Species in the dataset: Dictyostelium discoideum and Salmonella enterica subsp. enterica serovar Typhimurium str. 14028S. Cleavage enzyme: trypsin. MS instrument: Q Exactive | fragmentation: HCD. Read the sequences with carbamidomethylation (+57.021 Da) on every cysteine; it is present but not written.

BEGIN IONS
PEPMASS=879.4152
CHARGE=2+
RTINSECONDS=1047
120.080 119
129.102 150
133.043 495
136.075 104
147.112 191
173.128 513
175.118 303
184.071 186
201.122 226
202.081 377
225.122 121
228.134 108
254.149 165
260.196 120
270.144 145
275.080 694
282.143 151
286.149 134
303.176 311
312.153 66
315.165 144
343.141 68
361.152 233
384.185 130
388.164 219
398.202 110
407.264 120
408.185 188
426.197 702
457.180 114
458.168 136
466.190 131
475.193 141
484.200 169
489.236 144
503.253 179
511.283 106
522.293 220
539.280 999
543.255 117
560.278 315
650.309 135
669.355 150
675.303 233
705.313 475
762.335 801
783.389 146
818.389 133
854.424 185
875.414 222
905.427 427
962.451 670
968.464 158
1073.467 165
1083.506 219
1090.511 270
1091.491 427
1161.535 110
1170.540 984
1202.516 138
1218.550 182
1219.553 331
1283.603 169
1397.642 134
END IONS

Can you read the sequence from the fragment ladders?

Precursor record: m/z 879.4152 | charge 2+ | neutral mass 1756.816 Da.

y series | from C-terminus | start H2O + H+ (19.018):
y1 147.112: +128.094 = K
y2 260.196: +113.084 = L/I
y3 407.264: +147.068 = F
y4 522.293: +115.029 = D
y5 669.355: +147.062 = F
y6 783.389: +114.034 = N
y7 854.424: +71.035 = A
y8 968.464: +114.040 = N
y9 1083.506: +115.042 = D
y10 1170.540: +87.034 = S
Taking the last y ion from MH+ leaves 587.28 = a gap, not read here

The b ladder begins at 1.007 (a proton) and is read from the N-terminus:
b2 201.122: +200.115 = a gap that fits L/I + S, or T + V (order open)
b3 361.152: +160.030 = C(+57.02)
b4 475.193: +114.041 = N
b6 675.303: +200.110 = a gap that fits L/I + S, or T + V (order open)

Across the two ladders, b 475.193 to the complement of y 1170.540: 113.10 = L/I

Sequence with mass gaps: [gap 200.115]CNLSDNANFDFLK. I and L are not distinguished.

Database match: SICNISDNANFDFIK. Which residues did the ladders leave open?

SI weighs 200.116, for the gap of 200.115.
Calculated mass 1756.809 Da; observed 1756.816 Da.

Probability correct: 0.99
What each peak is:
immonium F	120.080
y1-H2O	129.102
immonium C(cam)	133.043
y1	147.112
a2	173.128
b2	201.122
y2	260.196
int(NIS)	315.165
b3-H2O	343.141
b3	361.152
int(ICN)	388.164
y3	407.264
b4-H2O	457.180
b4-NH3	458.168
b4	475.193
y4	522.293
y5	669.355
b6	675.303
y6	783.389
y7	854.424
y8	968.464
y9	1083.506
y10	1170.540
y11	1283.603
y12	1397.642